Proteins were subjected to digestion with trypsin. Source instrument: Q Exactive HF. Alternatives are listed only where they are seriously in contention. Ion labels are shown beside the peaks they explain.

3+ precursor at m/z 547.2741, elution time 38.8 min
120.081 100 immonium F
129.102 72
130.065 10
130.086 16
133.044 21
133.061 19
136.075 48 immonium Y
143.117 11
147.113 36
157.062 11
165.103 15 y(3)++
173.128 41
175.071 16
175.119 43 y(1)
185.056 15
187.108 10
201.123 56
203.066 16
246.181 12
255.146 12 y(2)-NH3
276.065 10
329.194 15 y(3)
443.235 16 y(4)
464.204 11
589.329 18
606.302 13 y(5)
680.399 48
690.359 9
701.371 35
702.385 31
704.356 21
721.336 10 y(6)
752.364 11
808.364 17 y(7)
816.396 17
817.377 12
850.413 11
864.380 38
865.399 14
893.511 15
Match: IFKGGELSSDYNGPR, probability 90%
Cleavages seen: 6 of 14
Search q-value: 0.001
Order not shown by the fragments: I1-S8, G13-P14